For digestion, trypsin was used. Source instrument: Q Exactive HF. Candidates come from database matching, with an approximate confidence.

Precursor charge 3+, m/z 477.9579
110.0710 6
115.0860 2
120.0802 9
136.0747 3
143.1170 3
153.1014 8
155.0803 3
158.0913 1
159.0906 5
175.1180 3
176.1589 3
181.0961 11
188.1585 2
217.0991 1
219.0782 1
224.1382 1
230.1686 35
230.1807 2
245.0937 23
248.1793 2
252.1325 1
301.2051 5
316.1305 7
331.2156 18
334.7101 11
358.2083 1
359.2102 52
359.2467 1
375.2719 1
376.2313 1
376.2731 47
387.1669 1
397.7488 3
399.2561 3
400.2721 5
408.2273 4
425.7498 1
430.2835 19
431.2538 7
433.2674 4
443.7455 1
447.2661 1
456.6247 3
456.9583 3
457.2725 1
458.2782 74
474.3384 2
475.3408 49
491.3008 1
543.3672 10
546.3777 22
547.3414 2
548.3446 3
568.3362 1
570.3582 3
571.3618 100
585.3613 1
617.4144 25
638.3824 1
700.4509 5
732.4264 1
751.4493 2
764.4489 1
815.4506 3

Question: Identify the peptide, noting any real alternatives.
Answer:
* (tmt)-EVIPM(ox)AAVK(tmt), probability 0.99

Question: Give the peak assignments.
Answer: 376.27 is y1 +K(tmt), 475.34 is y2 +V, 546.38 is y3 +A, 617.41 is y4 +A, 764.45 is y5 +M(ox), 431.25 is y6 2+ +P, 359.21 is b1 +(tmt)-E, 458.28 is b2 +V, 571.36 is b3 +I, 815.45 is b5 +PM(ox), 359.25 is y1-NH3, 700.45 is y5-CH4SO, 399.26 is y6-CH4SO 2+, 751.45 is b5-CH4SO, 331.22 is a1, 430.28 is a2, 543.37 is a3, 456.62 is precursor-CH4SO 3+, 217.10 is internal PM(ox)-CO, 219.08 is internal M(ox)A, 245.09 is internal PM(ox), 316.13 is internal PM(ox)A, 387.17 is internal PM(ox)AA, 230.17 is tag ion, 456.96 is precursor-CH4SO 3+ isotope

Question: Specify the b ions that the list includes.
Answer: b1, b2, b3 and b5.